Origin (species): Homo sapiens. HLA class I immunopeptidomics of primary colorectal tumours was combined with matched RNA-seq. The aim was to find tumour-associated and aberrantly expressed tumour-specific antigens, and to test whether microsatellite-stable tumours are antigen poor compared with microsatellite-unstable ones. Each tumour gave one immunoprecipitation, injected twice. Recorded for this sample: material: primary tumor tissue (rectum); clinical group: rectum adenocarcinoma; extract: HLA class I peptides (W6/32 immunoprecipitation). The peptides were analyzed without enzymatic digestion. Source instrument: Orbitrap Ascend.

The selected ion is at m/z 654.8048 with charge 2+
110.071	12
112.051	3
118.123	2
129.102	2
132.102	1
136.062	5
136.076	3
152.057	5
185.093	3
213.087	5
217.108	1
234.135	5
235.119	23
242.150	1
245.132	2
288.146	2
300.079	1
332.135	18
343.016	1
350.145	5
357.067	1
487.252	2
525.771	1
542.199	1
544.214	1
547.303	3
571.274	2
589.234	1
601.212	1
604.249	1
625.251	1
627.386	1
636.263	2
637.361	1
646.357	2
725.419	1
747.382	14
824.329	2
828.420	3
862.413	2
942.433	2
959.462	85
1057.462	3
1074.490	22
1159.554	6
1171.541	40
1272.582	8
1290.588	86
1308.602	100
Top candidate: HPDPDAELQRM
Est. probability: 99%
PTMs: none | Share of listed intensity explained: 70% | Protein: RNA-binding protein 25 (RBM25, P49756) | Position in protein: 555-565 | Organism: Homo sapiens | Neutral mass: 1307.595 Da | Order not fixed by the main ion series: A6-E7, L8-R10
Explained peaks:
  1308.602 precursor
  959.462 y8
  1171.541 y10
  235.119 b2
  1074.490 y9
  332.135 b3-H2O
  747.382 y6
  110.071 imm H
  1159.554 b10
  213.087 int. PD
  350.145 b3
  185.093 int. PD-CO
  547.303 y4
  1057.462 y9-NH3
  862.413 y7
  942.433 y8-NH3
  571.274 b10-H2O++
  544.214 b5-H2O
  242.150 int. LQ
  625.251 int. PDPDAE
  217.108 b2-H2O